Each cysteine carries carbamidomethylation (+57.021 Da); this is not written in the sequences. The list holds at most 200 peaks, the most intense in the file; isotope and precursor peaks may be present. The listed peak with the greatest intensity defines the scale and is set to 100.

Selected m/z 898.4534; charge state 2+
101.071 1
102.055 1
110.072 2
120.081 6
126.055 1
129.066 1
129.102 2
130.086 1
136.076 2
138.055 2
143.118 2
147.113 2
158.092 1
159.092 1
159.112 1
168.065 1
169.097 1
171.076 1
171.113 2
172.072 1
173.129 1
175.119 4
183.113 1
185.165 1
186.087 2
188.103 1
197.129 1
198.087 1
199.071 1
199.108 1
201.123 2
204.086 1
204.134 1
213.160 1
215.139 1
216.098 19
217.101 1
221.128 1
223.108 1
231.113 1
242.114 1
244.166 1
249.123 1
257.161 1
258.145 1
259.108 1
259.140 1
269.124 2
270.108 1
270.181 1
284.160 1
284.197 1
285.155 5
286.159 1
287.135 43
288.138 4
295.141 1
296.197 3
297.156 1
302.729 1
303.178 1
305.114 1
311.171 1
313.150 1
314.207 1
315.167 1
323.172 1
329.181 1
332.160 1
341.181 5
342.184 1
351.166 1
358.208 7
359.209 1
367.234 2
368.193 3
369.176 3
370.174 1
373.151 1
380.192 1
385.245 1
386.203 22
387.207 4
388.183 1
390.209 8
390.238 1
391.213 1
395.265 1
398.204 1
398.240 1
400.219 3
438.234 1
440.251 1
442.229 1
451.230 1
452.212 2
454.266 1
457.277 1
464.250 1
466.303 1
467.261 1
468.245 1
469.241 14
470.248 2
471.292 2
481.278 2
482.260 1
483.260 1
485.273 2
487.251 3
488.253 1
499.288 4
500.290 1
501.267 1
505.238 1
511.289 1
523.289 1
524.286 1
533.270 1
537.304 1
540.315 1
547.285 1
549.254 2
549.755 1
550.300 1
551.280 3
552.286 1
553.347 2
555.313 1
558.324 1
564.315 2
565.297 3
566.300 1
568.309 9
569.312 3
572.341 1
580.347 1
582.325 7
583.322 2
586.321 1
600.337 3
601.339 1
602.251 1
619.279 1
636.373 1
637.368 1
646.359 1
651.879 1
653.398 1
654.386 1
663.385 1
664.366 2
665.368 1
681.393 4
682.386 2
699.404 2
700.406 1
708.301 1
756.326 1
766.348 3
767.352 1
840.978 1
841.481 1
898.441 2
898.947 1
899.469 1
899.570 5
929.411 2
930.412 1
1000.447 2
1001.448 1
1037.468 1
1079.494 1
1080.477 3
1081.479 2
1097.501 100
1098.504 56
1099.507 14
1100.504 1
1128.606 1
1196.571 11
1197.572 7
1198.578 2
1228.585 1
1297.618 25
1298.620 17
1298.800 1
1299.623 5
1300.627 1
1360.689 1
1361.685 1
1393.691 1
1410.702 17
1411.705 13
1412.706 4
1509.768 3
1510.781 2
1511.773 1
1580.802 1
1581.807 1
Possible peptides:
1. TNAVITVPAYFNDSQR [0.99]
Elemental formula: C79H122N22O26
Explained intensity: 78%
Bonds covered: 14 of 15
Measured neutral mass: 1794.892 Da
Order not shown by the fragments: T1-N2
Interpreted peaks: immonium Q at 101.07 | immonium F at 120.08 | immonium Y at 136.08 | int AV-CO at 143.12 | y1-NH3 at 158.09 | int PA at 169.10 | int AV at 171.11 | int TV-CO at 173.13 | y1 at 175.12 | int TV-H2O at 183.11 | int VI-CO at 185.17 | int NA at 186.09 | a2 at 188.10 | int VP at 197.13 | b2-H2O at 198.09 | b2-NH3 at 199.07 | int TV at 201.12 | int VI at 213.16 | int IT at 215.14 | b2 at 216.10 | b2+i at 217.10 | a3 at 259.14 | b3-H2O at 269.12 | b3-NH3 at 270.11 | int AVI at 284.20 | int NAV at 285.16 | int NAV+i at 286.16 | b3 at 287.14 | b3+i at 288.14 | int VIT-H2O at 296.20 | y2 at 303.18 | int VIT at 314.21 | int PAY at 332.16 | a4 at 358.21 | a4+i at 359.21 | b4-H2O at 368.19 | b4-NH3 at 369.18 | int AVIT at 385.25 | b4 at 386.20 | b4+i at 387.21 | y3 at 390.21 | y3+i at 391.21 | int NAVI at 398.24 | a5 at 471.29 | b5-H2O at 481.28 | b5-NH3 at 482.26 | b5 at 499.29 | b5+i at 500.29 | y4 at 505.24 | y9^2 at 549.25 | y9^2+i at 549.76 | a6 at 572.34 | b6-H2O at 582.33 | b6 at 600.34 | b6+i at 601.34 | y5-NH3 at 602.25 | y5 at 619.28 | b7-H2O at 681.39 | b7 at 699.40 | b7+i at 700.41 | int PAYFND at 708.30 | y6 at 766.35 | y6+i at 767.35 | y7 at 929.41 | y7+i at 930.41 | y8 at 1000.45 | y8+i at 1001.45 | y9-H2O at 1079.49 | y9-NH3 at 1080.48 | y9-NH3+i at 1081.48 | y9 at 1097.50 | y9+i at 1098.50 | y9+2i at 1099.51 | y9+3i at 1100.50 | y10 at 1196.57 | y10+i at 1197.57 | y10+2i at 1198.58 | y11 at 1297.62 | y11+i at 1298.62 | y11+2i at 1299.62 | y11+3i at 1300.63 | y12 at 1410.70 | y12+i at 1411.71 | y12+2i at 1412.71 | y13 at 1509.77 | y13+i at 1510.78 | y13+2i at 1511.77 | y14 at 1580.80 | y14+i at 1581.81

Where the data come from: This sample is of Homo sapiens origin. Sample conditions: material: saliva; clinical group: healthy; fraction: 3. Fragmentation was carried out by HCD.